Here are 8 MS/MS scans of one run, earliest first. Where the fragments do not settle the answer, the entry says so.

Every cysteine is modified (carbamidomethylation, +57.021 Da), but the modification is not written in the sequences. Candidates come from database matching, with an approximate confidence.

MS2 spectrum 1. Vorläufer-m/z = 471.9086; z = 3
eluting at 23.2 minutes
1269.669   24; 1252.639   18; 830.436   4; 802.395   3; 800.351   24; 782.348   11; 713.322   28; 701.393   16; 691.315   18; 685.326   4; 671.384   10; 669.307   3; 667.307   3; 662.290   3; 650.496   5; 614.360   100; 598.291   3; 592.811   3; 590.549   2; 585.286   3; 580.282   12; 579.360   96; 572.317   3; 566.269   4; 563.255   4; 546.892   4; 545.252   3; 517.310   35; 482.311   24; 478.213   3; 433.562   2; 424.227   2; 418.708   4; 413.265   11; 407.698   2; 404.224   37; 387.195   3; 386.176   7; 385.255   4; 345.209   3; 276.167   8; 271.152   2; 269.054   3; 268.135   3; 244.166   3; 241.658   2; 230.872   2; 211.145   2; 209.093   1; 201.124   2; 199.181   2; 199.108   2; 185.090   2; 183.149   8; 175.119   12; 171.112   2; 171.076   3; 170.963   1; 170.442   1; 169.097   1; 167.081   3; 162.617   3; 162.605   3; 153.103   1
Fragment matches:
- 175.119: y1 +R
- 276.167: y2 +T
- 404.224: y3 +Q
- 517.310: y4 +L
- 614.360: y5 +P
- 701.393: y6 +S
- 830.436: y7 +E
- 433.562: y11³⁺
- 386.176: b3 +N(deam)NR
- 713.322: b6 +PTE
- 800.351: b7 +S
- 387.195: y3-NH3
- 566.269: b5-H2O
- 782.348: b7-H2O
- 685.326: a6
- 167.081: internal-SP-H2O
- 171.112: internal-PT-CO
- 183.149: internal-PL-CO
- 185.090: internal-SP
- 199.108: internal-PT
- 211.145: internal-PL
- 271.152: internal-NR
Call: N(deam)NRPTESPLQTR
Probability: 0.75
Lower-ranked matches: NN(deam)RPTESPLQTR 0.20

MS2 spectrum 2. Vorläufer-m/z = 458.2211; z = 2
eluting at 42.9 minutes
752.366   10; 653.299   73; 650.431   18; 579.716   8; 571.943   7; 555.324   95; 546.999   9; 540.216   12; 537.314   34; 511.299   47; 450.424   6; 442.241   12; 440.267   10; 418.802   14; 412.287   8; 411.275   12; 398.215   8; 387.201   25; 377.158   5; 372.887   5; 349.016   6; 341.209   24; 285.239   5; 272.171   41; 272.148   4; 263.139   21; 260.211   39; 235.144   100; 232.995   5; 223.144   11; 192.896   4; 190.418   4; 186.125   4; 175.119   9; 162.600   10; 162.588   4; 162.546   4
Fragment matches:
- 175.119: y1 +R
- 272.171: y2 +P
- 540.216: y4 +TS(ph)
- 653.299: y5 +L
- 752.366: y6 +V
- 263.139: b2 +YV
- 442.241: y4-H3PO4
- 555.324: y5-H3PO4
- 235.144: a2
Call: YVLTS(ph)PR
Probability: 0.95
Lower-ranked matches: n/a

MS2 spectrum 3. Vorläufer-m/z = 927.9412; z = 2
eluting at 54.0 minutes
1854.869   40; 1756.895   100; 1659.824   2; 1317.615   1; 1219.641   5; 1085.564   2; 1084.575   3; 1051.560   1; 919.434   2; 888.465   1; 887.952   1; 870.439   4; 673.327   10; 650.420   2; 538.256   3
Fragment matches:
- 673.327: y6
- 1317.615: y12
- 538.256: b5
- 1051.560: y10-H3PO4
- 1219.641: y12-H3PO4
- 1659.824: y16-H3PO4
- 1084.575: b11-H3PO4
- 919.434: precursor-NH3²⁺
- 1854.869: precursor
Call: PPQQSPAPVLS(ph)PGSQER
Probability: 0.90
Lower-ranked matches: n/a

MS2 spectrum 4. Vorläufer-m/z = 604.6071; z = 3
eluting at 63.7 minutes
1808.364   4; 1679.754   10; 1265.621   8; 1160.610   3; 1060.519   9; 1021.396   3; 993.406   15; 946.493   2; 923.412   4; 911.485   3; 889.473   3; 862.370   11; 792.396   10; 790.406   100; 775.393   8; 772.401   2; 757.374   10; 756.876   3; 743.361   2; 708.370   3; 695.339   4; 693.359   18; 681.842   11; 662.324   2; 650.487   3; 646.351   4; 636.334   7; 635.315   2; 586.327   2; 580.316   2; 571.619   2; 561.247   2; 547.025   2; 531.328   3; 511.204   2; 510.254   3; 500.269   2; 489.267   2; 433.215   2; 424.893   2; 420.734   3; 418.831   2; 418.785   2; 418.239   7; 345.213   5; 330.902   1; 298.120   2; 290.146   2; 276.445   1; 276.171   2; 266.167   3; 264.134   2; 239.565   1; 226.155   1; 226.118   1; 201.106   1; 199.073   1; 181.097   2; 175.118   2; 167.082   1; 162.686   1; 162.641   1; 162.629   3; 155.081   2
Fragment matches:
- 345.213: y3 +PTK
- 489.267: y5 +GS
- 636.334: y6 +F
- 693.359: y7 +G
- 790.406: y8 +P
- 889.473: y9 +V
- 586.327: y12²⁺ +KGP
- 708.370: y14²⁺ +ED
- 1679.754: y16 +PS(ph)
- 1021.396: b9
- 511.204: b9²⁺
- 772.401: y8-H2O
- 635.315: y13-NH3²⁺
- 298.120: b3-H3PO4
- 923.412: b9-H3PO4
- 201.106: a2
- 993.406: a9
- 571.619: precursor-H3PO4³⁺
- 155.081: internal-GP
Call: MPS(ph)EDKGPVPGFGSPTK isolated at M+1
Probability: 0.99
Lower-ranked matches: n/a

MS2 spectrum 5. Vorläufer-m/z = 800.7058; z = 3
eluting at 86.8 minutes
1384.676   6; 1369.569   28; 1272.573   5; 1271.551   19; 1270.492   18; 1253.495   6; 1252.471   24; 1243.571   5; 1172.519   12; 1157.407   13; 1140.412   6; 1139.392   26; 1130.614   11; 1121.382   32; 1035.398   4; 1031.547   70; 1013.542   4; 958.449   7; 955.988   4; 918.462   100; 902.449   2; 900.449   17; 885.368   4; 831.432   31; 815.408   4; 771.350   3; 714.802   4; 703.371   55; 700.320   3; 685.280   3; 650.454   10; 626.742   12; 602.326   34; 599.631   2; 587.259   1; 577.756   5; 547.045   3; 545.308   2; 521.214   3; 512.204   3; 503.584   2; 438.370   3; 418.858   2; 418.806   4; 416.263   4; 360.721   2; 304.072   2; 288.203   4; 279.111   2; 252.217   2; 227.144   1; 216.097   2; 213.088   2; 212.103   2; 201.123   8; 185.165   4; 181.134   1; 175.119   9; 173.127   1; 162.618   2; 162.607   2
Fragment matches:
- 175.119: y1 +R
- 288.203: y2 +L
- 416.263: y3 +Q
- 545.308: y4 +E
- 602.326: y5 +G
- 703.371: y6 +T
- 831.432: y7 +Q
- 918.462: y8 +S
- 1031.547: y9 +I
- 1130.614: y10 +V
- 1157.407: b10
- 1270.492: b11 +L
- 1369.569: b12 +V
- 685.280: b12²⁺
- 900.449: y8-H2O
- 1013.542: y9-H2O
- 902.449: y17-H3PO4²⁺
- 885.368: b8-H3PO4
- 1139.392: b10-H2O
- 1172.519: b11-H3PO4
- 1252.471: b11-H2O
- 626.742: b11-H2O²⁺
- 1384.676: b13-H3PO4
- 201.123: a2
- 216.097: internal-SQ
Call: DLNRS(ph)DSDSSLVISQTGEQLR
Probability: 0.50
Lower-ranked matches: DLNRSDS(ph)DSSLVISQTGEQLR 0.45

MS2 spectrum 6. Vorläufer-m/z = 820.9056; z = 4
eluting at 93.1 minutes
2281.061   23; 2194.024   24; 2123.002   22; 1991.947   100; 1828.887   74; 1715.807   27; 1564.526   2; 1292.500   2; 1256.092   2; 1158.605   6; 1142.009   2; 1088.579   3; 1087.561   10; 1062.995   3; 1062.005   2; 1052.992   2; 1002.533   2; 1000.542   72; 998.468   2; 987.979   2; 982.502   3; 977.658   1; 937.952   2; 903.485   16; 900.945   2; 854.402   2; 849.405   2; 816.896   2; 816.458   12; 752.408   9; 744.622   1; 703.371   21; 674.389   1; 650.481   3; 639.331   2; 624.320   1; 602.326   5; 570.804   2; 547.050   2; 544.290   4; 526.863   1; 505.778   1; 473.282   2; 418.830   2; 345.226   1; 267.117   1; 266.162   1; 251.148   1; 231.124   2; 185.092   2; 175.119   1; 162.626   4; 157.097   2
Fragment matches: no assignments
Call: no reliable match

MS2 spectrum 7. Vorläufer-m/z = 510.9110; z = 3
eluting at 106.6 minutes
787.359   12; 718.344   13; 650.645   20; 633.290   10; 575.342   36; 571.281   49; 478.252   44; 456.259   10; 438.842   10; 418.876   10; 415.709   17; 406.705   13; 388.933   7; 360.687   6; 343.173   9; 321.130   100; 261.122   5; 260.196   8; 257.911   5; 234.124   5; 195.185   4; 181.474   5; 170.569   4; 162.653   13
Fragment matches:
- 260.196: y2 +LK
- 575.342: y5 +DSL
- 343.173: b3 +GER
- 456.259: b4 +L
- 571.281: b5 +D
- 718.344: b6 +F
- 787.359: b7-H3PO4
- 478.252: precursor-H3PO4³⁺
Call: GERLDFS(ph)ADSLLK
Probability: 0.90
Lower-ranked matches: GERLDFSADS(ph)LLK 0.10

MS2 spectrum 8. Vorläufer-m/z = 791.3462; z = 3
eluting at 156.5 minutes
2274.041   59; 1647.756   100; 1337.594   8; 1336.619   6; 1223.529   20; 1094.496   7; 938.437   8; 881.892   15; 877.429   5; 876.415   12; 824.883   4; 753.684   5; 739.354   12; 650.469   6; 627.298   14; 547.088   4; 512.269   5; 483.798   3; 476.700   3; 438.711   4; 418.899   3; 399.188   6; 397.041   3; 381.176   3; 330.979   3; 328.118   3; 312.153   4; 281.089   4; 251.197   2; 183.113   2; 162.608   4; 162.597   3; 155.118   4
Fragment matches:
- 739.354: y6
- 876.415: y7 +H
- 438.711: y7²⁺
- 1094.496: y9 +SM
- 1223.529: y10 +E
- 1336.619: y11 +L
- 1647.756: y14 +PDV
- 881.892: y15²⁺ +D
- 938.437: y16²⁺ +L
- 281.089: b2 +S(ph)L
- 183.113: b2-H3PO4
- 399.188: b4-H3PO4
- 512.269: b5-H3PO4
- 627.298: b6-H3PO4
- 312.153: internal-PDV
Call: S(ph)LTDLDPDVLESMHSLGCFR
Probability: 0.90
Lower-ranked matches: n/a

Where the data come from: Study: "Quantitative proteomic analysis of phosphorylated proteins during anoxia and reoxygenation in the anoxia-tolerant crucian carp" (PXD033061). Derived from Carassius carassius. The study asks how protein phosphorylation in the brain and liver of the anoxia-tolerant crucian carp changes during anoxia and reoxygenation. Fish were kept 5 days in normoxia, 5 days in anoxia, or 5 days in anoxia followed by 1 day of reoxygenation, and phosphopeptides were quantified label-free. This deposit holds only brain runs. Recorded for this sample: material: brain; extract: phosphopeptides (TiO2 enrichment). The proteins were cleaved with trypsin. What were the spectra measured on? Q Exactive.